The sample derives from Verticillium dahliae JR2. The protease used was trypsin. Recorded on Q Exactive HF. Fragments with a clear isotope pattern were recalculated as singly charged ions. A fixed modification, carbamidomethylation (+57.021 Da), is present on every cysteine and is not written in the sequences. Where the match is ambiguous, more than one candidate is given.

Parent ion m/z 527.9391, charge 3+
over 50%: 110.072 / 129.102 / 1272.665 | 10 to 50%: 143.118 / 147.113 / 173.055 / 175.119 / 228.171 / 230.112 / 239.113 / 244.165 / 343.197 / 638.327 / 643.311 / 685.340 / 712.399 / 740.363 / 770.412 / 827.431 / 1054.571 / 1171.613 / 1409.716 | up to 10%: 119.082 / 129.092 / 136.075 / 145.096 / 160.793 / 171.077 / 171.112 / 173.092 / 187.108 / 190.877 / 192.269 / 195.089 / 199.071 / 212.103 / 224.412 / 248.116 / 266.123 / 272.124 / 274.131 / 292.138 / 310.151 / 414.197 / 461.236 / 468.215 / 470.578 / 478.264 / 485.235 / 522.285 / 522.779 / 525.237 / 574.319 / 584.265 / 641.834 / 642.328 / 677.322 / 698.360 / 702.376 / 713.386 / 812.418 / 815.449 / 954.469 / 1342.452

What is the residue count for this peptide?
Residues: 14.

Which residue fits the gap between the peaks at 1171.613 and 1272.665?
It works out to 101.052, which fits threonine (T) (residue mass 101.048).

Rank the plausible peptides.
ATHTQEVLGEQGRR (99%)

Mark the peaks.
[(110.07, "imm(H)"), (145.10, "a2"), (173.09, "b2"), (175.12, "y1"), (292.14, "b3-H2O"), (310.15, "b3"), (470.58, "y12³⁺"), (522.29, "y9²⁺"), (685.34, "y6-NH3"), (815.45, "y7"), (1171.61, "y10"), (1272.67, "y11"), (1409.72, "y12")]